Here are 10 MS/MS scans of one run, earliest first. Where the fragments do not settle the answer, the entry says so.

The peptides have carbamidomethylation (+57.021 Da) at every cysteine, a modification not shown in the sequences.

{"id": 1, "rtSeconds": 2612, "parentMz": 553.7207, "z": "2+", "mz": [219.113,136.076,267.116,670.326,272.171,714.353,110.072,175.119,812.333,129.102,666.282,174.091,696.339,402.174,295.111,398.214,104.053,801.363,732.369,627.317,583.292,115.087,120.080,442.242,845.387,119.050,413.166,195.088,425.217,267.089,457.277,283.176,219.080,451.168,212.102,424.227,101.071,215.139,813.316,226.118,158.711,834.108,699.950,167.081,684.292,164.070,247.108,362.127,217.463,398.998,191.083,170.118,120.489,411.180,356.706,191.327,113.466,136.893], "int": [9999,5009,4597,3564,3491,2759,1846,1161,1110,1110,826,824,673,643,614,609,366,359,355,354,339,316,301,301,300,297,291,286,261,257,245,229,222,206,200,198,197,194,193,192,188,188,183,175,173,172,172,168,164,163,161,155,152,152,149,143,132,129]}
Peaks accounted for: 101.07 -> Q immonium, 104.05 -> M immonium, 136.08 -> Y immonium, 175.12 -> y1, 191.08 -> int. MS-CO, 219.08 -> int. MS, 267.12 -> a2, 272.17 -> y2, 295.11 -> b2, 442.24 -> y4-H3PO4, 627.32 -> y6-H3PO4, 714.35 -> y7-H3PO4, 812.33 -> y7, 845.39 -> y8-H3PO4
Proposed sequence: YMSGQTS(ph)PR
Match confidence: 0.70
Alternatives: YMS(ph)GQTSPR (confidence 0.15); YMSGQT(ph)SPR (confidence 0.10)

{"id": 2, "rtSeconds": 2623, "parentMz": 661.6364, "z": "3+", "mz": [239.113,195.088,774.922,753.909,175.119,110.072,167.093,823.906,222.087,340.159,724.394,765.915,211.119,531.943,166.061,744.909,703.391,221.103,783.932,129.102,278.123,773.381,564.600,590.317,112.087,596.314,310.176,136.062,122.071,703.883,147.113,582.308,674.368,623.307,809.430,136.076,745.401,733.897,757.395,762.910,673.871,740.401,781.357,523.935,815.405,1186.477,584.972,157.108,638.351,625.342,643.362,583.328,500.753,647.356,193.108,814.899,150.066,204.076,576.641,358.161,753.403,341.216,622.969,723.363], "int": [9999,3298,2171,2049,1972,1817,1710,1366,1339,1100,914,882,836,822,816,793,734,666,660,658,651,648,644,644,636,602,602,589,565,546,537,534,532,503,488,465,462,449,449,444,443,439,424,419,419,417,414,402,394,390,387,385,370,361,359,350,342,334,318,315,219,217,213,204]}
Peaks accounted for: 110.07 -> H immonium, 112.09 -> R-NH3 immonium, 157.11 -> y1-H2O, 175.12 -> y1, 211.12 -> a2, 221.10 -> b2-H2O, 239.11 -> b2, 340.16 -> b3, 625.34 -> y6-H2O, 643.36 -> y6, 647.36 -> y13-H3PO4++, 723.36 -> y14-NH3++, 773.38 -> y15-H3PO4++, 809.43 -> y8-H3PO4, 823.91 -> y16-H3PO4++
Proposed sequence: THTT(ph)ALAGRSPS(ph)PASGRR
Match confidence: 0.40
Alternatives: THTT(ph)ALAGRS(ph)PSPASGRR (confidence 0.20); THTTALAGRS(ph)PS(ph)PASGRR (confidence 0.10); THTT(ph)ALAGRSPSPAS(ph)GRR (confidence 0.10)

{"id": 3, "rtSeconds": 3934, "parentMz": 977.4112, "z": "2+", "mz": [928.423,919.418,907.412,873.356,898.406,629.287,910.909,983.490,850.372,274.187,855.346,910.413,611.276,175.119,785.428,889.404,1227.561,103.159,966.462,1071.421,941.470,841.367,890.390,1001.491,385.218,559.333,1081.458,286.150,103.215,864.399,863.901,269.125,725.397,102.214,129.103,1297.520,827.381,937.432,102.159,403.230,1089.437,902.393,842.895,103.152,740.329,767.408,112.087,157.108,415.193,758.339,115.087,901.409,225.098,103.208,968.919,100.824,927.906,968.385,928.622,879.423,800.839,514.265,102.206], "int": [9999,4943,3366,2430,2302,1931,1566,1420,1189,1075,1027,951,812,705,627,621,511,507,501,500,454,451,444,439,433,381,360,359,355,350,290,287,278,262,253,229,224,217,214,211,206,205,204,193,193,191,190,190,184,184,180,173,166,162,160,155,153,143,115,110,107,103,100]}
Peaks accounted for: 112.09 -> R-NH3 immonium, 157.11 -> y1-H2O, 175.12 -> y1, 269.13 -> b2-NH3, 274.19 -> y2, 286.15 -> b2, 385.22 -> y3-H2O, 403.23 -> y3, 415.19 -> b3, 514.27 -> b4, 559.33 -> y4, 611.28 -> b5-H2O, 629.29 -> b5, 740.33 -> b6-H2O, 758.34 -> b6, 767.41 -> y6-H2O, 785.43 -> y6, 841.37 -> b14-H3PO4++, 855.35 -> b7-H2O, 863.90 -> y14-H3PO4++, 864.40 -> y14-H3PO4++ iso1, 873.36 -> b7, 928.42 -> parent-H3PO4++, 983.49 -> y8-H3PO4, 1071.42 -> b9-H3PO4, 1081.46 -> y8, 1227.56 -> y10-H3PO4, 1297.52 -> b11-H3PO4
Proposed sequence: EREVDEDS(ph)EPEREVR
Match confidence: 0.99
Alternatives: none found
Formula: C74H121N24O36P
Precursor mass error: -1.8 ppm
Matched intensity: 54%
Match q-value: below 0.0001

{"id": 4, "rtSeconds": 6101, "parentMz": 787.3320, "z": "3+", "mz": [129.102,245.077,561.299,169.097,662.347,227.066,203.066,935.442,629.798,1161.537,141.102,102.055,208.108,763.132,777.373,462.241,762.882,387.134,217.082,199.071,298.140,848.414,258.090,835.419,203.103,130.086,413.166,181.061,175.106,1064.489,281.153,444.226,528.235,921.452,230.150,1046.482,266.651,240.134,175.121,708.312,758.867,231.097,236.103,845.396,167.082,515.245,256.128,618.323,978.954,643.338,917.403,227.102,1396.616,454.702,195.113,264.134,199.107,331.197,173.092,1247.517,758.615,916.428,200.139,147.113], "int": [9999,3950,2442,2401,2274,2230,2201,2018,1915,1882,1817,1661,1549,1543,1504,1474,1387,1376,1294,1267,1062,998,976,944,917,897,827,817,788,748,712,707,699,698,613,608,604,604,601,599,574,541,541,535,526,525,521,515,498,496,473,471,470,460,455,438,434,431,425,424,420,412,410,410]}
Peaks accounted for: 102.06 -> E immonium, 175.11 -> a2, 175.12 -> y1, 203.10 -> b2, 281.15 -> y5++, 331.20 -> b3, 387.13 -> int. PCE, 444.23 -> b4-H2O, 462.24 -> b4, 561.30 -> y5, 629.80 -> y12++, 662.35 -> y6, 777.37 -> y7, 848.41 -> y8, 935.44 -> y9, 1046.48 -> y10-H2O, 1064.49 -> y10, 1161.54 -> y11
Proposed sequence: TTKMPCESS(ph)PPESADTPTSTR
Match confidence: 0.75
Alternatives: TTKMPCES(ph)SPPESADTPTSTR (confidence 0.25)

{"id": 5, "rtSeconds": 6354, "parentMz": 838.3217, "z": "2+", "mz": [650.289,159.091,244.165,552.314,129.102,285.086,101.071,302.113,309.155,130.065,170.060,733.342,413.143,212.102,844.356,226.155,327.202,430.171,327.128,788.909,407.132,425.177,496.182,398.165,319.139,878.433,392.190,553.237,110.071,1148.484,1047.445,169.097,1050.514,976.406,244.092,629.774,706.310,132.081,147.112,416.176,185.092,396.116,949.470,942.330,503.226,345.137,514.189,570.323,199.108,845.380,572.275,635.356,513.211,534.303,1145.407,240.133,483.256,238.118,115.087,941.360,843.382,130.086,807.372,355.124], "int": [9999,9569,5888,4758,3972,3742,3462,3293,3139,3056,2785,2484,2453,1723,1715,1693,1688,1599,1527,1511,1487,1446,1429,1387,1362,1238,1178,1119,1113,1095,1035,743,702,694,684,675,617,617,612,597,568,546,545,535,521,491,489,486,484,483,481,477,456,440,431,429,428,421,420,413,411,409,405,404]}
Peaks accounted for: 101.07 -> Q immonium, 129.10 -> y1-H2O, 130.09 -> y1-NH3, 147.11 -> y1, 159.09 -> W immonium, 226.16 -> y2-H2O, 244.09 -> int. DQ, 244.17 -> y2, 302.11 -> b2, 327.13 -> int. DQT-H2O, 327.20 -> y3-H3PO4, 345.14 -> int. DQT, 407.13 -> int. QT(ph)P, 413.14 -> b3-NH3, 416.18 -> int. DQTA, 425.18 -> y3, 430.17 -> b3, 513.21 -> b4-H2O, 514.19 -> b4-NH3, 552.31 -> y6-H3PO4, 553.24 -> y5, 650.29 -> y6, 942.33 -> y8-NH3, 976.41 -> y9-H3PO4, 1047.45 -> y10-H3PO4
Proposed sequence: WDQTADQT(ph)PGAT(ph)PK
Match confidence: 0.99
Alternatives: none found
Formula: C65H100N18O30P2
Precursor mass error: -2.4 ppm
Matched intensity: 59%
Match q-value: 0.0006

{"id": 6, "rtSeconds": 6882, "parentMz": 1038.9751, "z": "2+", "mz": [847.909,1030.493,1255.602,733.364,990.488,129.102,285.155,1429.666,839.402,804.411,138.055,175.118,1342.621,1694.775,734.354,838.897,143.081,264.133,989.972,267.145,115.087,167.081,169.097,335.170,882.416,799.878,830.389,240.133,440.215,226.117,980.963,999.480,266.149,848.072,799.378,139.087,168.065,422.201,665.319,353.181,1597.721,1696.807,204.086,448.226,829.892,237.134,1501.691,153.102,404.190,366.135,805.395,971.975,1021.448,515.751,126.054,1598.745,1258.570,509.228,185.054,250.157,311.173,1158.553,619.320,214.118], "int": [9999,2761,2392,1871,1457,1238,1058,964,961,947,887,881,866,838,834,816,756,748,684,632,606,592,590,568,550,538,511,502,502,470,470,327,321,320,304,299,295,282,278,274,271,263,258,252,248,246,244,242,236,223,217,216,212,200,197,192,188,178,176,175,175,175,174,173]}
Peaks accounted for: 169.10 -> int. PA, 175.12 -> y1, 226.12 -> int. PQ, 266.15 -> int. PPA, 285.16 -> b3-H3PO4, 353.18 -> int. PPAS, 440.22 -> int. PPASS, 448.23 -> y3, 515.75 -> y9++, 733.36 -> y6, 799.38 -> y15++, 799.88 -> y15++ iso1, 838.90 -> y16-H2O++, 839.40 -> y16-NH3++, 847.91 -> y16++, 882.42 -> y17-H3PO4++, 989.97 -> parent-H3PO4++, 1030.49 -> y9, 1158.55 -> y10, 1255.60 -> y11, 1342.62 -> y12, 1429.67 -> y13
Proposed sequence: KSS(ph)PPASSPQPEAPTSSWR
Match confidence: 0.98
Alternatives: none found
Formula: C86H134N25O33P
Precursor mass error: +2.1 ppm
Matched intensity: 61%

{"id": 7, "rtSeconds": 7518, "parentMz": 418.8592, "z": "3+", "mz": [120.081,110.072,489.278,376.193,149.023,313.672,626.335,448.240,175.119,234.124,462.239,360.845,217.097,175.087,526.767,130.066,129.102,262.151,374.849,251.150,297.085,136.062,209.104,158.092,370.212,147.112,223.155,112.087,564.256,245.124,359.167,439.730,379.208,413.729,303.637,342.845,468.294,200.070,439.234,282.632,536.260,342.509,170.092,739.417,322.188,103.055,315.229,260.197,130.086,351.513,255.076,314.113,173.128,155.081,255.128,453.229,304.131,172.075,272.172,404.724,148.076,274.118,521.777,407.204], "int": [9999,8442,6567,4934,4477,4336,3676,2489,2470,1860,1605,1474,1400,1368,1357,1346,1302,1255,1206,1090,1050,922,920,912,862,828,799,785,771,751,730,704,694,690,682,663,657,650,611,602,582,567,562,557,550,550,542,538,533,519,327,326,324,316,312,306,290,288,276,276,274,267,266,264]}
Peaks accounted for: 110.07 -> H immonium, 112.09 -> R-NH3 immonium, 120.08 -> F immonium, 158.09 -> y1-NH3, 175.12 -> y1, 223.16 -> int. LH-CO, 234.12 -> a2, 245.12 -> y2-NH3, 251.15 -> int. LH, 262.15 -> y2, 313.67 -> y5++, 359.17 -> y3-NH3, 370.21 -> y6++, 376.19 -> y3, 404.72 -> y7-H2O++, 413.73 -> y7++, 448.24 -> y8-H3PO4++, 489.28 -> y4, 521.78 -> y9-H3PO4++, 626.34 -> y5, 739.42 -> y6
Proposed sequence: NFS(ph)SLHLNSR
Match confidence: 0.85
Alternatives: NFSS(ph)LHLNSR (confidence 0.10)
Formula: C50H80N17O19P
Precursor mass error: +0.3 ppm
Matched intensity: 61%
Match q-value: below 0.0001

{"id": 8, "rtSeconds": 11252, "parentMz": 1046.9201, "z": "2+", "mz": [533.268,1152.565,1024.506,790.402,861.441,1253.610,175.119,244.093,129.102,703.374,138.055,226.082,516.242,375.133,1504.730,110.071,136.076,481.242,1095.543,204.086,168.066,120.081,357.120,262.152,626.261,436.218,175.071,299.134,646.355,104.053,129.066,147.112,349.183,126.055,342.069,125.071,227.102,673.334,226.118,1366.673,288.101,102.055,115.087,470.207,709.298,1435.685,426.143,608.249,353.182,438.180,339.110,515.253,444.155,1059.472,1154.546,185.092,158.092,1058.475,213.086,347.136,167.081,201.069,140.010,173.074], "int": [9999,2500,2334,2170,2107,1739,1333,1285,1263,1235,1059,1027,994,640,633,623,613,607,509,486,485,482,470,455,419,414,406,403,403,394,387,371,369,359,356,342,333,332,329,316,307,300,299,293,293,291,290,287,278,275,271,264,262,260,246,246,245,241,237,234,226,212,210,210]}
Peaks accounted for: 104.05 -> M immonium, 129.07 -> int. GA, 136.08 -> Y immonium, 158.09 -> y1-NH3, 167.08 -> int. PS-H2O, 175.07 -> b2, 175.12 -> y1, 185.09 -> int. PS, 244.09 -> b3-H3PO4, 262.15 -> y2, 342.07 -> b3, 349.18 -> y3, 375.13 -> b4-H3PO4, 436.22 -> y4, 515.25 -> y5-H2O, 516.24 -> y5-NH3, 533.27 -> y5, 646.36 -> y6, 703.37 -> y7, 790.40 -> y8, 861.44 -> y9, 1024.51 -> y10, 1095.54 -> y11, 1152.57 -> y12, 1253.61 -> y13
Proposed sequence: SSS(ph)MS(ph)SLTGAYASGIPSSSR
Match confidence: 0.45
Alternatives: SSS(ph)MSS(ph)LTGAYASGIPSSSR (confidence 0.40)

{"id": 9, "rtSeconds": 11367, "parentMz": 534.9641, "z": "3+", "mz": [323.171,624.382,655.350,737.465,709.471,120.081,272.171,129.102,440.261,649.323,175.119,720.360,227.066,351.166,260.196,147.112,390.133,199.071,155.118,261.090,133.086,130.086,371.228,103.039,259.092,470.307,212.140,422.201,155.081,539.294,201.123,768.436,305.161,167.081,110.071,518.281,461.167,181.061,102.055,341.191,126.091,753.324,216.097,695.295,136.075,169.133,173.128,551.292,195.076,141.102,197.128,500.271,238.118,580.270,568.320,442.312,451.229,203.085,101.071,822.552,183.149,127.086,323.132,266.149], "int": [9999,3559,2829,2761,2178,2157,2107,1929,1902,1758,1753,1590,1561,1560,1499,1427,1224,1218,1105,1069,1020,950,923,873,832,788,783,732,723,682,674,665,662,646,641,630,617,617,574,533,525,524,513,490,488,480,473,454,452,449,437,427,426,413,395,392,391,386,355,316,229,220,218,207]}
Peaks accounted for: 101.07 -> Q immonium, 127.09 -> b2-NH3++, 175.12 -> y1, 272.17 -> y2, 341.19 -> y3-H3PO4, 371.23 -> int. GLLS, 440.26 -> y4-H3PO4, 442.31 -> a4, 470.31 -> b4, 568.32 -> y5-H3PO4, 624.38 -> b6, 655.35 -> y6-H3PO4, 709.47 -> a7, 737.47 -> b7, 753.32 -> y6, 768.44 -> y7-H3PO4
Proposed sequence: RLSLPGLLSQVS(ph)PR
Match confidence: 0.99
Alternatives: none found
Formula: C67H120N21O22P
Precursor mass error: +3.1 ppm
Matched intensity: 32%
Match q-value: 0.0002

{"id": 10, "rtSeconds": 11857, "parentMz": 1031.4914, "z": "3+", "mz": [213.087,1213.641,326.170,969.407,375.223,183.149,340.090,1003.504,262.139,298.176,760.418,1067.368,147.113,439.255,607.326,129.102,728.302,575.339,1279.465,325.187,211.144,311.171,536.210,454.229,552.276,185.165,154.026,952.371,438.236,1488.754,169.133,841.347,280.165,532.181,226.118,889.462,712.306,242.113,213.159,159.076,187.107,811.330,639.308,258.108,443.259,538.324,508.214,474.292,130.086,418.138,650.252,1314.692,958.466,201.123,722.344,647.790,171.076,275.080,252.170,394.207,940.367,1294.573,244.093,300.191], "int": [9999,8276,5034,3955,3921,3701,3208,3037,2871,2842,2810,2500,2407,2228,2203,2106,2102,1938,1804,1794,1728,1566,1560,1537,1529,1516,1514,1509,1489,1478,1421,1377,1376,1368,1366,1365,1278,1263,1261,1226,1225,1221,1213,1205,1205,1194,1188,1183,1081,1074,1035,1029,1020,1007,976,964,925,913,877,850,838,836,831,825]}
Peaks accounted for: 129.10 -> y1-H2O, 130.09 -> y1-NH3, 147.11 -> y1, 159.08 -> b2, 183.15 -> int. PI-CO, 185.17 -> int. LV-CO, 187.11 -> int. VS, 201.12 -> int. TV, 211.14 -> int. PI, 213.09 -> int. PD, 213.16 -> int. LV, 226.12 -> int. QP, 242.11 -> b3-H3PO4, 244.09 -> int. NE, 258.11 -> int. EQ, 262.14 -> y2, 275.08 -> int. NC, 300.19 -> int. LVS, 311.17 -> int. PVN, 325.19 -> int. PIN, 326.17 -> int. PDI, 340.09 -> b3, 375.22 -> y3, 418.14 -> int. CEQ, 438.24 -> b5-H3PO4, 439.26 -> int. PDIL, 454.23 -> int. QPDI, 474.29 -> y4, 508.21 -> a5, 532.18 -> int. NCEQ, 536.21 -> b5, 538.32 -> int. PDILV, 552.28 -> b6-H3PO4, 575.34 -> y5, 607.33 -> y11++, 639.31 -> int. PINEGQ, 650.25 -> b6, 712.31 -> b7-H3PO4, 728.30 -> int. PVNCEQ, 760.42 -> y7, 841.35 -> b8-H3PO4, 889.46 -> y8, 969.41 -> b9-H3PO4, 1003.50 -> y9, 1213.64 -> y11, 1279.47 -> b11, 1294.57 -> b12-H3PO4, 1314.69 -> y12, 1488.75 -> y14
Proposed sequence: SAT(ph)PVNCEQPDILVSSTPINEGQTVLDK
Match confidence: 0.85
Alternatives: S(ph)ATPVNCEQPDILVSSTPINEGQTVLDK (confidence 0.10)
Formula: C127H211N34O51PS
Precursor mass error: +3.3 ppm
Matched intensity: 84%
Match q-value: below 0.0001

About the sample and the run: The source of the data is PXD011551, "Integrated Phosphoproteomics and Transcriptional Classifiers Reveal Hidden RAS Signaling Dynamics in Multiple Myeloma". Sample species: Homo sapiens. Cells lysed in guanidine HCl, trypsin digested, desalted on C18, phosphopeptides enriched by Fe3+-IMAC; nanoLC 3.5 h gradient on C18, Q Exactive Plus, data-dependent HCD, label-free. Sample details: health: multiple myeloma; strain: AMO-1; extract: phosphopeptide enrichment (Fe3+-IMAC). Enzyme: trypsin. How were the spectra acquired? On Q Exactive Plus, using HCD.